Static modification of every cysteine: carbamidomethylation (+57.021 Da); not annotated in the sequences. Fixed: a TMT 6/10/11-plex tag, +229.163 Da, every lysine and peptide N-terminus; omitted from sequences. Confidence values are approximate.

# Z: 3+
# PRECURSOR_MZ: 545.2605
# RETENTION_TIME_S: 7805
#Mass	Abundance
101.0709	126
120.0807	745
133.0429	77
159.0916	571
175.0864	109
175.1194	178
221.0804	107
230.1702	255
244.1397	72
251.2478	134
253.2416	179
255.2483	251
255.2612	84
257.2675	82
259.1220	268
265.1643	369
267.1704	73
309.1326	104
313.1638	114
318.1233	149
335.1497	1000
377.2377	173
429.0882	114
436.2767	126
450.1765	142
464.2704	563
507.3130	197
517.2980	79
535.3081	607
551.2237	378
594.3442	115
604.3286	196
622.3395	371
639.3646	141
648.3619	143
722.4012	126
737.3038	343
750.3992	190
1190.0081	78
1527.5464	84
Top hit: FSASQFWTDCR (secure)
Mods: only the fixed ones; Mass error: +2.4 ppm; Backbone bonds with an ion: 10 of 10; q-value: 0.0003; Protein match: long-chain-fatty-acid--CoA ligase (A0A3Q2E6S1); Species: Cyprinodon variegatus; Neutral mass: 1632.760 Da; Order taken from the database: none
What each peak is:
y2: 335.1497
immonium F: 120.0807
b3: 535.3081
immonium W: 159.0916
b2: 464.2704
y4: 551.2237
b4: 622.3395
y5: 737.3038
whole tag: 230.1702
a3: 507.3130
b4-H2O: 604.3286
b5: 750.3992
y1: 175.1194
b1: 377.2377
y2-NH3: 318.1233
y3: 450.1765
immonium Q: 101.0709
a2: 436.2767
a5: 722.4012
a4: 594.3442
b3-H2O: 517.2980
immonium C(cam): 133.0429

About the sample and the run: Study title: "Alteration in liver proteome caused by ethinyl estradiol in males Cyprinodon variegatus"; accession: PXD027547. The sample was obtained from Cyprinodon variegatus. Recorded for this sample: run type: fraction series; material: liver; sex: male; TMT mix: 5 ethinyl estradiol 100 ng/L pools and 5 solvent control (DMSO) pools; time: 7 days exposure. The proteins were cleaved with trypsin. Spectra from LTQ Orbitrap Elite.